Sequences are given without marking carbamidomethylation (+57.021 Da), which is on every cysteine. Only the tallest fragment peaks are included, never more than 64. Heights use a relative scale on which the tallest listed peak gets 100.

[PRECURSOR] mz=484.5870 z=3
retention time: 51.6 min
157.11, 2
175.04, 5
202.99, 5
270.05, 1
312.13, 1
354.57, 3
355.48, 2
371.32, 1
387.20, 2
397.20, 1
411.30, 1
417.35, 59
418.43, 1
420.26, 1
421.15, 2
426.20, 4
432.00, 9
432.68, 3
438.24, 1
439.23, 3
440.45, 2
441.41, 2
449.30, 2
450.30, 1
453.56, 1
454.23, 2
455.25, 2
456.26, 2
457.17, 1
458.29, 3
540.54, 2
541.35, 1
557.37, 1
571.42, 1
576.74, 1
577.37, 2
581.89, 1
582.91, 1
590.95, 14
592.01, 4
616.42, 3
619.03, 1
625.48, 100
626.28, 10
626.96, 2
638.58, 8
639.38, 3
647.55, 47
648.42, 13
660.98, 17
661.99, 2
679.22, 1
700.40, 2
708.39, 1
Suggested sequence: MAPWHEELAVLR (confident)
Theoretical neutral mass: 1450.7391 Da
Error: +0.0 ppm
Intensity explained: 54%
Backbone bonds with an ion: 3 of 11
From protein: Putative dynein heavy chain (TCDM_03950, V5BRY4)
Neutral mass: 1450.739 Da
Matched peaks: y4 (458.29) | y10++ (625.48) | y10+++ (417.35) | y11++ (660.98) | b2 (202.99) | y10-H2O++ (616.42) | b7-H2O++ (432.00)

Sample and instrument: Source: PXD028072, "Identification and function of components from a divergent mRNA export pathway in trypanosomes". Sample source (organism): Trypanosoma cruzi Dm28c. Sample details: strain: Dm28c; treatment: pull-down bait TcSub2. The enzyme used for digestion was trypsin. Recorded on LTQ Orbitrap XL ETD. Fragment m/z values are accurate only to about 0.5.